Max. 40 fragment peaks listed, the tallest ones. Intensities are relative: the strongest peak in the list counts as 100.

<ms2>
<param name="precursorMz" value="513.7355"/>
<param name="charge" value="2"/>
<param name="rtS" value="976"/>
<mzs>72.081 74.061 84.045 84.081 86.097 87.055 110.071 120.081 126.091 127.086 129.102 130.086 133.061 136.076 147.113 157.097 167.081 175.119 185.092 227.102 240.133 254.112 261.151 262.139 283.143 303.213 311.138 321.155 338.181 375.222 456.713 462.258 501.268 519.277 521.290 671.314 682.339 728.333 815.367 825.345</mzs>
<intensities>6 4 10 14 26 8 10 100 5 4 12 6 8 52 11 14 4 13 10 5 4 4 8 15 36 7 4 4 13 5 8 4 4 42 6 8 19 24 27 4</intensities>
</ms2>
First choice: GGPSGGFEYR 0.99
Modifications: none | Molecular formula: C45H63N13O15 | Monoisotopic mass: 1025.4567 Da | Share of listed intensity explained: 52% | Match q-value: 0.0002 | Protein match: Tiggrin (Tig, Q9VMD9) | Position in protein: 2037-2046 | Taxon: Drosophila melanogaster | Precursor neutral mass: 1025.456 Da | Order not shown by the fragments: G6-E8
Ions assigned:
175.119 y1
338.181 y2
671.314 y5
728.333 y6
815.367 y7
456.713 y8 2+
321.155 y2-NH3
87.055 a2
157.097 int PS-CO
167.081 int PS-H2O
185.092 int PS
84.045 imm. E-H2O
120.081 imm. F
136.076 imm. Y

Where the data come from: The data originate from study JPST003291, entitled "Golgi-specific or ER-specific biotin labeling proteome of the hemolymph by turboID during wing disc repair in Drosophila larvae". organism=Drosophila melanogaster. Sample details: material: larval hemolymph; genotype: fat body Mgat2-V5-TurboID (Golgi-targeted); treatment: wing disc ablation. Digest: trypsin. How were the spectra acquired? On Q Exactive, using HCD.